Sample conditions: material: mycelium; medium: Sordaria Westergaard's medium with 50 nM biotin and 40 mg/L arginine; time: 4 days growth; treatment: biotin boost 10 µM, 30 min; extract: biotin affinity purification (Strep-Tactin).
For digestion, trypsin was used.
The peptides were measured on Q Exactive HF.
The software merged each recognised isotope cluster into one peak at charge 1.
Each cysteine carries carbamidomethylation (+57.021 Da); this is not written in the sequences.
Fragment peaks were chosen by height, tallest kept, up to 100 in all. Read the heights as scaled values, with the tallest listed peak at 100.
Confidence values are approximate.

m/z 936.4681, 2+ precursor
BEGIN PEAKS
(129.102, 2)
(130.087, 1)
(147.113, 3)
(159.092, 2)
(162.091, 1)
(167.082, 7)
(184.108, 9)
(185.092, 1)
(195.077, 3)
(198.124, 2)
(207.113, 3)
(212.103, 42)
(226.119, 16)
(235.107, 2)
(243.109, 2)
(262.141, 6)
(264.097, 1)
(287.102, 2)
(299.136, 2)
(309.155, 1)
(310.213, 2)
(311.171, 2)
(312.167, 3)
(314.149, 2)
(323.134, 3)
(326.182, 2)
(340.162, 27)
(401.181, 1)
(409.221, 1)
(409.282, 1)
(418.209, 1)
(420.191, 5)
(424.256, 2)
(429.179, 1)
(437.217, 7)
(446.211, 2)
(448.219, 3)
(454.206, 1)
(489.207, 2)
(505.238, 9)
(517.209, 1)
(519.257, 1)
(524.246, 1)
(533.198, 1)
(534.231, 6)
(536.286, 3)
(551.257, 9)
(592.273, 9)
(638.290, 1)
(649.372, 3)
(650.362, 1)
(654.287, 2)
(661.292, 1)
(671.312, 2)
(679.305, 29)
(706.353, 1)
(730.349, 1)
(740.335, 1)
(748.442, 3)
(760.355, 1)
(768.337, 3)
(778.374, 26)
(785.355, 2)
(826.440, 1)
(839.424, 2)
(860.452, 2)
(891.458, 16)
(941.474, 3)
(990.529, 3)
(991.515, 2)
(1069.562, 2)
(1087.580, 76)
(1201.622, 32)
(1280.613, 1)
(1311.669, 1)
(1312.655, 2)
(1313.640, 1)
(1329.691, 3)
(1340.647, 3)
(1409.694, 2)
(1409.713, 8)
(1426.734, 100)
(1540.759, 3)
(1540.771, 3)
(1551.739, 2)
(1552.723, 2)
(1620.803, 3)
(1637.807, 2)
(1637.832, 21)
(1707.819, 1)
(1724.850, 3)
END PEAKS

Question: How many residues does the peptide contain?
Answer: It contains 17 residues.

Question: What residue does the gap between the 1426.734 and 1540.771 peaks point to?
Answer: Measured gap 114.037 versus residue mass 114.043: a match to asparagine (N).

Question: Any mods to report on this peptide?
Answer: Modifications to report: none.

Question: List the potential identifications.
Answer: FSPNPQNPVIVSSGWDK (99%)

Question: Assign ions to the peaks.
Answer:
y1 +K 147.113
y2 +D 262.141
y3 +W 448.219
y4 +G 505.238
y5 +S 592.273
y6 +S 679.305
y7 +V 778.374
y8 +I 891.458
y9 +V 990.529
y10 +P 1087.580
y11 +N 1201.622
y12 +Q 1329.691
y13 +P 1426.734
y14 +N 1540.771
y15 +P 1637.832
y16 +S 1724.850
b2 +FS 235.107
b6 671.312
b7 +N 785.355
y1-18 129.102
y1-17 130.087
y6-18 661.292
y7-18 760.355
y10-18 1069.562
y12-18 1311.669
y12-17 1312.655
y13-17 1409.713
y15-17 1620.803
b3-18 314.149
b4-17 429.179
b6-17 654.287
b7-17 768.337
b16-18 1707.819
a2 207.113
internal SP-18 167.082
internal PN-28 184.108
internal SP 185.092
internal PQ-28 198.124
internal PN 212.103
internal PQ 226.119
internal QN 243.109
internal SPN 299.136
internal PNP 309.155
internal PVI 310.213
internal NPV 311.171
internal NPQ 340.162
internal PVIV 409.282
internal NPVI 424.256
internal PNPQ 437.217
internal NPQN 454.206
internal PQNPV 536.286
internal PNPQN 551.257
internal PQNPVI 649.372
imm(W) 159.092

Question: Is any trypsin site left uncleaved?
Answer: None were missed.

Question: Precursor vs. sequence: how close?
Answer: +0.2 ppm, based on a calculated m/z of 936.4680.

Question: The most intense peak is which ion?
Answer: What appears at m/z 1426.734 is y13, namely the last 13 residues (PQNPVIVSSGWDK), charge 1+.

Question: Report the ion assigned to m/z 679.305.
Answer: m/z 679.305: y6, the last 6 residues (SSGWDK), charge 1+.